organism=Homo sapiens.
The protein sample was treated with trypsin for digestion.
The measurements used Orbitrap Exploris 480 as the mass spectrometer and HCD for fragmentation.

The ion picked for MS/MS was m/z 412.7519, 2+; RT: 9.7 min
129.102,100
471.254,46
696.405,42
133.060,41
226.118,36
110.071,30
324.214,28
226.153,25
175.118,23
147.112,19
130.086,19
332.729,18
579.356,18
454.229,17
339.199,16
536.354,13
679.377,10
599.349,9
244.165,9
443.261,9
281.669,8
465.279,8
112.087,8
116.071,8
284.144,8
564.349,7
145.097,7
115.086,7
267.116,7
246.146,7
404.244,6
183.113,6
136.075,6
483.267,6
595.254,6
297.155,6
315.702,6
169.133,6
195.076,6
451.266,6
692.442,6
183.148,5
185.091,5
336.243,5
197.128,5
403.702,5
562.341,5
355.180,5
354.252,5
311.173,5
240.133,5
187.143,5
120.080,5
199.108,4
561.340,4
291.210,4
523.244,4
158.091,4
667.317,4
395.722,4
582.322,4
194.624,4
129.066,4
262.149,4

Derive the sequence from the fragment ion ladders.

Taking the precursor at m/z 412.7519 with its charge of 2+, we get a neutral mass of 823.489 Da.

The y series goes from the C-terminus, and its starting value is water plus a proton (19.018):
y1 133.060: +114.042 = N
y2 246.146: +113.086 = L/I
y4 471.254: +225.108 = possibly P + Q
y5 599.349: +128.095 = K
y6 696.405: +97.056 = P
The gap from the last y ion to the whole peptide (MH+) is 128.09, which corresponds to K

b series, read from the N-terminus, beginning at a proton (1.007):
b2 226.153: +225.146 = possibly K + P
b3 354.252: +128.099 = K
b5 579.356: +225.104 = possibly P + Q
b6 692.442: +113.086 = L/I
The whole peptide (MH+ - H2O) lies 114.04 above the last b ion, matching N

These steps get as far as KPK<gap 225.104>LN, leaving the gaps open. L stands for leucine or isoleucine, which have the same mass.

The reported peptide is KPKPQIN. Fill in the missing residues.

Gap 225.104 -> PQ (225.111)
Total: 823.492 Da calculated, 823.489 Da from the precursor.

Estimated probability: 95%
Fragment matches:
| m/z | ion |
|---|---|
| 471.254 | y4 |
| 696.405 | y6 |
| 133.060 | y1 |
| 226.153 | b2 |
| 579.356 | b5 |
| 454.229 | y4-NH3 |
| 679.377 | y6-NH3 |
| 599.349 | y5 |
| 281.669 | b5-NH3++ |
| 564.349 | internal-PKPQI |
| 246.146 | y2 |
| 404.244 | prec-NH3++ |
| 451.266 | internal-PKPQ |
| 692.442 | b6 |
| 336.243 | b3-H2O |
| 562.341 | b5-NH3 |
| 354.252 | b3 |
| 561.340 | b5-H2O |
| 582.322 | y5-NH3 |